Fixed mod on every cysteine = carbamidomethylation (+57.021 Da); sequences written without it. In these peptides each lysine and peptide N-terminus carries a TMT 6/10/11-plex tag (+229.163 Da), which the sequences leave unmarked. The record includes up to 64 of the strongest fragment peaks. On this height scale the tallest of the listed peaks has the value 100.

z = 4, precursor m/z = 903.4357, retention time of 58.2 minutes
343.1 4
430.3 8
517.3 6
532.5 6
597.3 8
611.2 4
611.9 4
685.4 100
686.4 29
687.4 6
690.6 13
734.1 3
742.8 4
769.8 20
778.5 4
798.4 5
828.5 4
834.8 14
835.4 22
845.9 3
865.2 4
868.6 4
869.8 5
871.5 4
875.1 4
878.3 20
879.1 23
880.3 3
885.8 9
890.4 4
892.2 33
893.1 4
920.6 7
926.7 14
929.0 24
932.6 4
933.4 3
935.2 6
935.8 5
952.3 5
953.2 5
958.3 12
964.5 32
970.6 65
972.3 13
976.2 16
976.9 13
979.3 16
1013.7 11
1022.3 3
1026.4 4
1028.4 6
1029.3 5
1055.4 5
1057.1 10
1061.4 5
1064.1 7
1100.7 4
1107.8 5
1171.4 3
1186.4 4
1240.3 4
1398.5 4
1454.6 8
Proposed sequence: GPAAAPASASASASASALSGGSSSSCSSSSSLPASPASR
Estimated probability: 0.90
Other candidates: none found
Formula: C141[13C]4H241N44[15N]O60S | Precursor error: +3.4 ppm | Explained intensity: 40% | Cleavages seen: 12 of 38 | Source protein: Coiled-coil domain-containing protein 177 (Ccdc177, Q3UHB8) | Residues: 165-203 | Organism: Mus musculus | Measured neutral mass: 3609.714 Da | Order not fixed by the main ion series: G1-A5, P6-A15, A17-L18, S23-S30, P33-A34, P36-R39
Fragment ions: 685.4 (y7), 686.4 (y7+i), 835.4 (b8-NH3 or b18(2+)), 878.3 (b19(2+)), 979.3 (b22(2+)), 926.7 (b21-H2O(2+)), 972.3 (y21(2+)), 1013.7 (b23-H2O(2+)), 1057.1 (b24-H2O(2+)), 885.8 (y9), 597.3 (b5), 430.3 (y4), 1064.1 (y23(2+)), 517.3 (y5), 798.4 (y8), 1107.8 (y24(2+)), 871.5 (y18(2+))

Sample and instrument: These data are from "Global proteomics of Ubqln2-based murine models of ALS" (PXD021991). The study covers Homo sapiens and Mus musculus. Conditions of this sample: material: hippocampus; tmt channels: Ubqln2 knockout and wild type littermates mixed; method: TMT10-plex SPS-MS3, Orbitrap Fusion; fraction: 2. Digestion protease: trypsin. Fragmentation | CID. Fragment masses are of low resolution, good to about 0.5 m/z.